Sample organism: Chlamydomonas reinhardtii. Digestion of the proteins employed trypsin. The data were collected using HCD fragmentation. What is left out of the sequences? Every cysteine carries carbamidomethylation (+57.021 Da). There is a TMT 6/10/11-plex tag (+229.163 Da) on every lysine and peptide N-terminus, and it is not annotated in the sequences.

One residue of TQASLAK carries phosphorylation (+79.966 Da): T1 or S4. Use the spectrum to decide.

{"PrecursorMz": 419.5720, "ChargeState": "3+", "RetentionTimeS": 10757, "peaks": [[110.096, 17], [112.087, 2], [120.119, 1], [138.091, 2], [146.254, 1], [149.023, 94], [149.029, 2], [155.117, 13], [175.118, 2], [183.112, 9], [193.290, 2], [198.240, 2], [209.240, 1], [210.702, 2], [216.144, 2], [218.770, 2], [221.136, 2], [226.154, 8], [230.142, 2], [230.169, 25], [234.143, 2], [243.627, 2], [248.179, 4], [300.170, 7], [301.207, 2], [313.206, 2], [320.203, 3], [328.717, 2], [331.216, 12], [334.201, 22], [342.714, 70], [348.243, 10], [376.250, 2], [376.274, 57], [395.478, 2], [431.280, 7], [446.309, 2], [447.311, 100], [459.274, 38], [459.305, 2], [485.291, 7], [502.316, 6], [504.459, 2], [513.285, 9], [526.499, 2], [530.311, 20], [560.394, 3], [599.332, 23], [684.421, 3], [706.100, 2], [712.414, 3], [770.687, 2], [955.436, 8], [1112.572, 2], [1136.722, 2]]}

The modification is assigned to S4: TQAS[+79.9663]LAK. With the modification on S4 there is a fit to b1 at 331.216, b2 at 459.274 and b3 at 530.311; with it on T1 there is not.

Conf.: 99%
Assigned peaks: y1 at 376.27 | y2 at 447.31 | y3 at 560.39 | b1 at 331.22 | b2 at 459.27 | b3 at 530.31 | b3-NH3 at 513.29 | b4-H3PO4 at 599.33 | b5-H3PO4 at 712.41 | a2 at 431.28 | a3 at 502.32 | tag ion at 230.17